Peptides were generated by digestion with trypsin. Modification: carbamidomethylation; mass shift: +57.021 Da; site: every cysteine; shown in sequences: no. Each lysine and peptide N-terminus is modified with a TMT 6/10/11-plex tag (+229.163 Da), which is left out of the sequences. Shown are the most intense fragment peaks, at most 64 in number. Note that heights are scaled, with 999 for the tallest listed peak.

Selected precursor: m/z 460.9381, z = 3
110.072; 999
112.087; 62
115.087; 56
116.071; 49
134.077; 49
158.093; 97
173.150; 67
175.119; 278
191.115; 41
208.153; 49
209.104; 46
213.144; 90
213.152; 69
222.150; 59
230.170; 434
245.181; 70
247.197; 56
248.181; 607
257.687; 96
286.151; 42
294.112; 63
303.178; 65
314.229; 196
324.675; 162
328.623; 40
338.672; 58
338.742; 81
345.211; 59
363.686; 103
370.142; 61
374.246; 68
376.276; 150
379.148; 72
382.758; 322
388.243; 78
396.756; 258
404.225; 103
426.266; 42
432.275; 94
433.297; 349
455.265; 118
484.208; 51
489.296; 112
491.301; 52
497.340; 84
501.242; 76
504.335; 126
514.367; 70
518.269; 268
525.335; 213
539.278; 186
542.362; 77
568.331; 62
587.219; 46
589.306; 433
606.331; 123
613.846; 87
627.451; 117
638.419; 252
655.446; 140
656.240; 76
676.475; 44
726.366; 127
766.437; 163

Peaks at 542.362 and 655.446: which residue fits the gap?
The gap is 113.084, which matches leucine or isoleucine (L/I), residue mass 113.084.

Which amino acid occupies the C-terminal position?
Arginine, symbol R.

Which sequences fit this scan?
RGVLHANTGAR
Confidence in the match: near certain, 99%

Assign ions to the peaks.
110.072 H immonium | 112.087 R-17 immonium | 158.093 y1-17 | 175.119 y1 | 209.104 int(HA) | 213.144 b2-18^2 | 222.150 b2^2 | 230.170 intact tag | 286.151 y3-17 | 303.178 y3 | 363.686 y7^2 | 388.243 b5-17^2 | 396.756 b5^2 | 404.225 y4 | 426.266 b2-17 | 432.275 b6^2 | 455.265 precursor-17^3 | 489.296 b7^2 | 501.242 y5-17 | 514.367 a3 | 518.269 y5 | 525.335 b3-17 | 542.362 b3 | 568.331 b9^2 | 589.306 y6 | 627.451 a4 | 638.419 b4-17 | 655.446 b4 | 726.366 y7

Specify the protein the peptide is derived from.
Small ribosomal subunit protein bS20 (rpsT, Q31N19), residues 71 to 81.

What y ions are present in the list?
y1, y3, y4, y5, y6 and y7.

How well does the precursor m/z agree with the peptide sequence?
Using the theoretical m/z of 460.9389, one obtains an error of -1.7 ppm.